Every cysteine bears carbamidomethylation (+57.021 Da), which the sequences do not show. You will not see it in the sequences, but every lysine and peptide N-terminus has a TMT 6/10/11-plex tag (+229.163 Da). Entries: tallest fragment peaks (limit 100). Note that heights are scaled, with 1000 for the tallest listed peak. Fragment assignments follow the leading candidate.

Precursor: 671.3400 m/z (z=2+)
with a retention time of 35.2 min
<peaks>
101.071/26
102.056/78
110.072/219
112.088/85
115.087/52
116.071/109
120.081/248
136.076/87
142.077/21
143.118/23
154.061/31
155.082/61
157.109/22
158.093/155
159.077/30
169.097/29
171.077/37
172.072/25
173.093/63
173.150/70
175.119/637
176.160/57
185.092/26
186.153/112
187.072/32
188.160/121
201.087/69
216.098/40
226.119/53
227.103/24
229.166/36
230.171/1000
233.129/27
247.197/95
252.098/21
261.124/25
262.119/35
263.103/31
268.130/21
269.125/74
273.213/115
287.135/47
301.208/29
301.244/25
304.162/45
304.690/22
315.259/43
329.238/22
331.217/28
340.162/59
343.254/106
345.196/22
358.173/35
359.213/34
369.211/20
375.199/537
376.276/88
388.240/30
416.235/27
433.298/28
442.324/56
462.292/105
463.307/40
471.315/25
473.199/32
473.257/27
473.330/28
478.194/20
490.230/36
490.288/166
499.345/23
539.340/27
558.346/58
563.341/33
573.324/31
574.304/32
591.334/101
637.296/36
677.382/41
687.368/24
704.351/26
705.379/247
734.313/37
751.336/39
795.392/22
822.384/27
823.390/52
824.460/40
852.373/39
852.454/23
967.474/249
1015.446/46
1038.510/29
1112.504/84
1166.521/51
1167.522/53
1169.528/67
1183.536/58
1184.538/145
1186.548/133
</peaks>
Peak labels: y1 175.119, y2 304.162, y3 375.199, y4 490.230, y5 637.296, y6 751.336, y8 1015.446, b2 490.288, b3 591.334, b4 705.379, b5 852.454, b6 967.474, b7 1038.510, y1-H2O 157.109, y1-NH3 158.093, y2-NH3 287.135, y3-NH3 358.173, y4-NH3 473.199, y6-NH3 734.313, b3-H2O 573.324, b4-H2O 687.368, a2 462.292, a3 563.341, a4 677.382, int(TNFD) 478.194, E immonium 102.056, R-NH3 immonium 112.088, F immonium 120.081, Y immonium 136.076, whole tag 230.171
Match: PYTNFDAER
How sure: 0.99
PTMs: only the fixed ones
Theoretical neutral mass: 1340.6564 Da
Error: +6.8 ppm
Intensity explained: 55%
Bonds covered: 8 of 8
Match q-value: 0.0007
Neutral mass: 1340.665 Da

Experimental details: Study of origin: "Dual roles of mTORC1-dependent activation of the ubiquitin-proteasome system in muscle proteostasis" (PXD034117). The analysed material came from Mus musculus. The sample: material: skeletal muscle. Peptides were generated by digestion with trypsin. Analysis was carried out on Q Exactive HF.